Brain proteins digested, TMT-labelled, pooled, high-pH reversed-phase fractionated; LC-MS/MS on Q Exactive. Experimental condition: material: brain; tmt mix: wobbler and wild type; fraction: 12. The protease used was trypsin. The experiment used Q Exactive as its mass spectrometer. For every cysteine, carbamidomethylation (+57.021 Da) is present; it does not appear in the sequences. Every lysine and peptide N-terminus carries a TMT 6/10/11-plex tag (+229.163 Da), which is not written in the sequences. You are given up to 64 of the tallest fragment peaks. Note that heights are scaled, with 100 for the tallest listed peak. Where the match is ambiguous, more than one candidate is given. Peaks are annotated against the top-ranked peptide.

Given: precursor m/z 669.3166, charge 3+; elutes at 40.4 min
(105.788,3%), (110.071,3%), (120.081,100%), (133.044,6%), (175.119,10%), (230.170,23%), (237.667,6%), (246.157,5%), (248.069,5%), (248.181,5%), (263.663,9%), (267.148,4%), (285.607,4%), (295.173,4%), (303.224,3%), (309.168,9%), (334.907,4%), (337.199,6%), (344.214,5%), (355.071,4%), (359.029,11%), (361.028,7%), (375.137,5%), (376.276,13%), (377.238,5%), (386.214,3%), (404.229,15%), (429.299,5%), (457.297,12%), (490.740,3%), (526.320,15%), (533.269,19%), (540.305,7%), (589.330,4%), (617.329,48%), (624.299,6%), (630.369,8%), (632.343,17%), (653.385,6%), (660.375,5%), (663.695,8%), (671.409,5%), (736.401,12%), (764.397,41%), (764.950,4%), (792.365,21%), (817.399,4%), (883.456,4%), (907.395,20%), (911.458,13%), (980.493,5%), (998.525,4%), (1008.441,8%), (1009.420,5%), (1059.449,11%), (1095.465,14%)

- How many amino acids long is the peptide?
  Its length is 15 residues.

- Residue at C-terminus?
  R = arginine.

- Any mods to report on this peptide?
  Yes: deamidation on N8.

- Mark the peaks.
  175.119 (y1 +R), 246.157 (y2 +A), 404.229 (y4 +GT), 533.269 (y5 +E), 632.343 (y6 +V), 792.365 (y7 +C), 907.395 (y8 +N[Deamidated]), 1008.441 (y9 +T), 1095.465 (y10 +S), 344.214 (b1 +N), 457.297 (b2 +I), 617.329 (b3 +C), 764.397 (b4 +F), 911.458 (b5 +F), 386.214 (y4-H2O), 980.493 (b6-H2O), 429.299 (a2), 589.330 (a3), 736.401 (a4), 120.081 (imm F), 133.044 (imm C(cam)), 230.170 (intact tag)

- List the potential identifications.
  NICFFSTN[Deamidated]CVEGTAR, 99%

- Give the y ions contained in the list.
  y1, y2, y4, y5, y6, y7, y8, y9 and y10.

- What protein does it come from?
  Sodium/potassium-transporting ATPase subunit alpha-2 (Atp1a2, Q6PIE5), residues 239 to 253.

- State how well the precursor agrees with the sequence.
  We calculate m/z 669.3152, so the error is +2.2 ppm.

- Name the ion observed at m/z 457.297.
  The signal at m/z 457.297 corresponds to b2, namely the first 2 residues (NI), charge 1+.